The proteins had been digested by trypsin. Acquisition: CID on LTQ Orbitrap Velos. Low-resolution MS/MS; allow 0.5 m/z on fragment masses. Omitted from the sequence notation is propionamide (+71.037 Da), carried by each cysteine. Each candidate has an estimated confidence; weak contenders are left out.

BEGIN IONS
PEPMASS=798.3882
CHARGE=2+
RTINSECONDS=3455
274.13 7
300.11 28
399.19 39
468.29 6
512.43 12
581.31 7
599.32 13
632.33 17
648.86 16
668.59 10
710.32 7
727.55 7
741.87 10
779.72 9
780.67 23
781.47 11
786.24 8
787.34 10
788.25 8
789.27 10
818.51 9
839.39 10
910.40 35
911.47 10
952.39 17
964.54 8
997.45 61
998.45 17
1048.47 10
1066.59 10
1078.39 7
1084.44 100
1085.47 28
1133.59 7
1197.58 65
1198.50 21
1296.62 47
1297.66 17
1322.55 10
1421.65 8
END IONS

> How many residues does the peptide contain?
Its length is 13 residues.

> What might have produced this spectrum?
LWVLSSDYNEDVR (confidence 0.99)

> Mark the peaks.
1084.44: y9
1197.58: y10
997.45: y8
1296.62: y11
399.19: b3
910.40: y7
300.11: b2
1085.47: y9 M+1
1198.50: y10 M+1
1297.66: y11 M+1
632.33: y5
998.45: y8 M+1
648.86: y11++
599.32: b5
512.43: b4
911.47: y7 M+1
741.87: y12++
1322.55: b11
789.27: precursor-H2O++
1421.65: b12
964.54: b8
274.13: y2
1078.39: b9
581.31: b5-H2O

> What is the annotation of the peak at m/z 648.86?
The ion observed at m/z 648.86 is y11++. It represents the last 11 residues (VLSSDYNEDVR), charge 2+.